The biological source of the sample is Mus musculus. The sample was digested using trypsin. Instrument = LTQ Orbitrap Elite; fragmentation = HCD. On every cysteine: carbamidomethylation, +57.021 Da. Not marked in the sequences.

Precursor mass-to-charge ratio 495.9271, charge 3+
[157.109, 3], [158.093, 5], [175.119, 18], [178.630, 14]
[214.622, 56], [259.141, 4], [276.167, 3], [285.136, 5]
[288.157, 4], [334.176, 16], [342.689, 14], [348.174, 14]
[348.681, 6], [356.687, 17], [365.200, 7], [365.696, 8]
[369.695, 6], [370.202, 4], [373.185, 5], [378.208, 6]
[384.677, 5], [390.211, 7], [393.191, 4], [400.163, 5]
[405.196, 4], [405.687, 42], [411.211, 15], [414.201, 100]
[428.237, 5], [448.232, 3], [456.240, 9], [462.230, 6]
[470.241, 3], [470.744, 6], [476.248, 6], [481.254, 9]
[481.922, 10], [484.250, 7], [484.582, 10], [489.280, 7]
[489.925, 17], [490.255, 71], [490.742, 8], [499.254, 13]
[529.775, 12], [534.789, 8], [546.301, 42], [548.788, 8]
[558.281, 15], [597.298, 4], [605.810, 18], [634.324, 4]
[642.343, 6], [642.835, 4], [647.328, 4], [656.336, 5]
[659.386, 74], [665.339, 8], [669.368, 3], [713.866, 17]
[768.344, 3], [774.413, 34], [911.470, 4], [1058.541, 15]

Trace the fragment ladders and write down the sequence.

The precursor's neutral mass is 1484.759 Da, given m/z 495.9271 and charge 3+.

y ladder, starting at 19.018 for water plus a proton, read from the C-terminus:
y1 175.119: +156.101 = R
y2 276.167: +101.048 = T
y3 390.211: +114.044 = N
y4 489.280: +99.069 = V
y5 546.301: +57.021 = G
y6 659.386: +113.085 = L/I
y7 774.413: +115.027 = D
y8 911.470: +137.057 = H
y9 1058.541: +147.071 = F
Gap from the last y ion to MH+: 427.23 = an unresolved gap

Together the steps give [427.23 Da]FHDLGVNTR, with each open stretch written as its mass. Mass does not tell L from I, so L stands for either.

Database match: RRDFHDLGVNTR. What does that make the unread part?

427.23 Da is RRD, whose residues add up to 427.229.
Whole peptide: calculated 1484.760 Da, measured 1484.759.

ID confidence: 99%
Interpreted peaks: 414.201 [b6^2], 659.386 [y6], 490.255 [p-NH3^3], 214.622 [b3^2], 405.687 [b6-NH3^2], 546.301 [y5], 774.413 [y7], 175.119 [y1], 605.810 [b10^2], 489.925 [p-H2O^3], 356.687 [b5^2], 411.211 [b3-NH3], 558.281 [b4-NH3], 1058.541 [y9], 348.174 [b5-NH3^2], 499.254 [b8^2], 529.775 [y9^2], 456.240 [y8^2], 548.788 [b9^2], 665.339 [y11^2], 490.742 [b8-NH3^2], 489.280 [y4], 390.211 [y3], 470.744 [b7^2], 462.230 [b7-NH3^2], 158.093 [y1-NH3], 656.336 [b11^2], 400.163 [internal-DFH], 285.136 [internal-FH], 373.185 [y3-NH3], 428.237 [b3], 647.328 [b11-H2O^2], 911.470 [y8], 259.141 [y2-NH3], 288.157 [b4^2], 405.196 [b6-H2O^2], 597.298 [b10-NH3^2], 157.109 [b2^2], 276.167 [y2]